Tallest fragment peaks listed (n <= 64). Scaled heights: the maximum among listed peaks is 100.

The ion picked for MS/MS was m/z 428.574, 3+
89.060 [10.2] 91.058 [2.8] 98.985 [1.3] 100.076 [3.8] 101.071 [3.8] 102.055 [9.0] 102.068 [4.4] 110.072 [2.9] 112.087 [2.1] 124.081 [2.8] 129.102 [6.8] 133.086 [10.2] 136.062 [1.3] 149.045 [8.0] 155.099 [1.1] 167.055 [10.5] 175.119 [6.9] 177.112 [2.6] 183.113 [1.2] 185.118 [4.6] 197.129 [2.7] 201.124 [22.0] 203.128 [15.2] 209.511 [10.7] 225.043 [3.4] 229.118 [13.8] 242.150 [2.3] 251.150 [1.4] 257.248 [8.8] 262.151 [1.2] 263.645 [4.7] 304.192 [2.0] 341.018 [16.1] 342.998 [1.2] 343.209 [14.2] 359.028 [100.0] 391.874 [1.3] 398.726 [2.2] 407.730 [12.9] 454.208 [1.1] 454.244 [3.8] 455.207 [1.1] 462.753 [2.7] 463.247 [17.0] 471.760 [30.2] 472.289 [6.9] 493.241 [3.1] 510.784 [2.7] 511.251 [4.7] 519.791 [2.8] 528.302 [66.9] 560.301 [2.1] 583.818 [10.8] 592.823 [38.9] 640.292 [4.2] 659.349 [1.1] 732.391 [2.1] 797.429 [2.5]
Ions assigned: y1 = 175.12 | y2 = 262.15 | y4 = 472.29 | y6^2 = 343.21 | y7^2 = 407.73 | y8^2 = 471.76 | y9^2 = 528.30 | y10^2 = 592.82 | b2 = 229.12 | y7-NH3 = 797.43 | y7-H2O^2 = 398.73 | y8-H2O^2 = 462.75 | y8-NH3^2 = 463.25 | y9-NH3^2 = 519.79 | y10-H2O^2 = 583.82 | a2 = 201.12 | internal-IQ = 242.15 | immonium Q = 101.07 | immonium E = 102.06 | immonium R-NH3 = 112.09
Top candidate: VEIQEGRPLSR
Est. probability: 99%
Mods: none
Formula: C54H94N18O18
Theoretical neutral mass: 1282.6993 Da
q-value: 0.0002
Precursor neutral mass: 1282.700 Da

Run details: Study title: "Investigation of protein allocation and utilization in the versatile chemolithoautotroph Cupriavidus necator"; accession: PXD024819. Species sampled: Cupriavidus necator H16. Sample conditions: strain: H16 (DSM 428); genome: GCA_000009285.2; material: whole cells; setting: chemostat steady state; medium: minimal medium, ammonium limitation (fructose carbon source); dilution rate: 0.25 per hour. Digest: trypsin. Tandem mass spectra were obtained on Q Exactive HF by means of HCD fragmentation.